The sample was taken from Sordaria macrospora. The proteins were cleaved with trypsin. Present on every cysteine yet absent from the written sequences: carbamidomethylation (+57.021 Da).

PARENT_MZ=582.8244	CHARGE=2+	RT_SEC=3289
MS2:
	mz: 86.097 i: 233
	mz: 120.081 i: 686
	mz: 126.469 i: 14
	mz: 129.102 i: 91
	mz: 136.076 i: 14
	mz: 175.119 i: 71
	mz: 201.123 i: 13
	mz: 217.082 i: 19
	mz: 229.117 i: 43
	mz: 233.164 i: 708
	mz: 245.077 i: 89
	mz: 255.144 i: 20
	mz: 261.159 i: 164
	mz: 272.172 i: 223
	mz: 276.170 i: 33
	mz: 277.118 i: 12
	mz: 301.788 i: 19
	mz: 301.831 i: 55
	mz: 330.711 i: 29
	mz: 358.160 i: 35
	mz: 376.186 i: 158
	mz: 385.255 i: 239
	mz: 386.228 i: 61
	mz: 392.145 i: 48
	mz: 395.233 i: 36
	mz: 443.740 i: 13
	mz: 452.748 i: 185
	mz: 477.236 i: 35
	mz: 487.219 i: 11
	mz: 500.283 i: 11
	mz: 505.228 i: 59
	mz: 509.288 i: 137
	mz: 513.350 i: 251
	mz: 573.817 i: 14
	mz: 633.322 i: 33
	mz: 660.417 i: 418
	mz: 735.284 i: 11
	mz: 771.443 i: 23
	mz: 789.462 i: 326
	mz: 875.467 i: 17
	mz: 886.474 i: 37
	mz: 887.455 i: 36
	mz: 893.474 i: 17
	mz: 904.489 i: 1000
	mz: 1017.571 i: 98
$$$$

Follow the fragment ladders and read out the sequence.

Given a precursor m/z of 582.8244 and a charge of 2+, the neutral mass equals 1163.634 Da.

The y series goes from the C-terminus, and its starting value is water plus a proton (19.018):
y1 175.119: +156.101 = R
y2 272.172: +97.053 = P
y3 385.255: +113.083 = L/I
y4 513.350: +128.095 = K
y5 660.417: +147.067 = F
y6 789.462: +129.045 = E
y7 904.489: +115.027 = D
y8 1017.571: +113.082 = L/I
Gap between the last y ion and the whole peptide (MH+): 147.07 = F

b series, N-terminal residue first, counted from a proton (1.007):
b2 261.159: +260.152 = a gap, perhaps F + L/I
b3 376.186: +115.027 = D
b4 505.228: +129.042 = E
b? 893.474: +388.246 = residues left unassigned
Last b -> MH+ - H2O (whole peptide): 253.16 = a gap, perhaps P + R

The matched peptide is FLDEFKLPR, calculated mass 1163.634 Da. The masses do not tell L from I, so that choice is not read from the ladders.

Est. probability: 99%
Interpreted peaks: {"immonium L/I": 86.097, "immonium F": 120.081, "y1": 175.119, "LD-28 internal": 201.123, "DE-28 internal": 217.082, "LD internal": 229.117, "a2": 233.164, "DE internal": 245.077, "y2-17": 255.144, "b2": 261.159, "y2": 272.172, "FK internal": 276.170, "EF internal": 277.118, "y5^2": 330.711, "LDE internal": 358.160, "b3": 376.186, "y3": 385.255, "y6-18^2": 386.228, "DEF internal": 392.145, "y6^2": 395.233, "y7-18^2": 443.740, "y7^2": 452.748, "a4": 477.236, "b4-18": 487.219, "y8-18^2": 500.283, "b4": 505.228, "y8^2": 509.288, "y4": 513.350, "precursor-18^2": 573.817, "y5": 660.417, "y6-18": 771.443, "y6": 789.462, "b7-18": 875.467, "y7-18": 886.474, "y7-17": 887.455, "b7": 893.474, "y7": 904.489, "y8": 1017.571}